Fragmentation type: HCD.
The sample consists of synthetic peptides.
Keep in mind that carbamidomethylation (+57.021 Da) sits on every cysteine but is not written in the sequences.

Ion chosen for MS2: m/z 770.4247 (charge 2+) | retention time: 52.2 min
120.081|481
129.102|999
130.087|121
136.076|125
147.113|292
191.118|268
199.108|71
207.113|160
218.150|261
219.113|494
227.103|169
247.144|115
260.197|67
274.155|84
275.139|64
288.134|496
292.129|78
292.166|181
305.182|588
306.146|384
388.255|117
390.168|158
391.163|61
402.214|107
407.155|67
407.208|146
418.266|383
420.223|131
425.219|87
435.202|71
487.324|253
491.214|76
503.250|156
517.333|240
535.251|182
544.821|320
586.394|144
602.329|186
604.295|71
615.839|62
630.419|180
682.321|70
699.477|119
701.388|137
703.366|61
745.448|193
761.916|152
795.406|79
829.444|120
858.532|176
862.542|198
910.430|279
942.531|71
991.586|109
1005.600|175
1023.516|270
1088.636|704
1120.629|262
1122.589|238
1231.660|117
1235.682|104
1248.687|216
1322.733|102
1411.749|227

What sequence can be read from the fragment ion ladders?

The precursor is at m/z 770.4247, its charge is 2+, and its neutral mass is 1538.835 Da.

y series | from C-terminus | start H2O + H+ (19.018):
y1 147.113: +128.095 = K
y2 218.150: +71.037 = A
y3 305.182: +87.032 = S
y4 418.266: +113.084 = L/I
y5 517.333: +99.067 = V
y6 630.419: +113.086 = L/I
y7 745.448: +115.029 = D
y8 858.532: +113.084 = L/I
y9 1005.600: +147.068 = F
y10 1120.629: +115.029 = D
y11 1248.687: +128.058 = Q
y12 1411.749: +163.062 = Y
Going from the last y ion to the whole peptide (MH+): 128.09 = K

b ions read from the N-terminal end; the starting point is a proton (1.007):
b2 292.166: +291.159 = a gap that fits K + Y (order open)
b3 420.223: +128.057 = Q
b4 535.251: +115.028 = D
b5 682.321: +147.070 = F
b6 795.406: +113.085 = L/I
b7 910.430: +115.024 = D
b8 1023.516: +113.086 = L/I
b9 1122.589: +99.073 = V

Peptide: KYQDFLDIVLSAK | calculated mass: 1538.834 Da. Caveat: nothing in these steps tells L from I.

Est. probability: 99%
Ion assignments:
m/z 147.11: y1+
m/z 218.15: y2+
m/z 305.18: y3+
m/z 418.27: y4+
m/z 517.33: y5+
m/z 630.42: y6+
m/z 745.45: y7+
m/z 858.53: y8+
m/z 1005.60: y9+
m/z 1120.63: y10+
m/z 1248.69: y11+
m/z 1411.75: y12+
m/z 292.17: b2+
m/z 420.22: b3+
m/z 535.25: b4+
m/z 682.32: b5+
m/z 795.41: b6+
m/z 910.43: b7+
m/z 1023.52: b8+
m/z 1122.59: b9+
m/z 129.10: y1-H2O+
m/z 130.09: y1-NH3+
m/z 1231.66: y11-NH3+
m/z 615.84: y11-H2O++
m/z 274.16: b2-H2O+
m/z 275.14: b2-NH3+
m/z 402.21: b3-H2O+
m/z 761.92: p-NH3++
m/z 292.13: YQ internal
m/z 391.16: QDF internal
m/z 407.16: YQD internal
m/z 491.21: DFLD internal
m/z 120.08: imm(F)
m/z 136.08: imm(Y)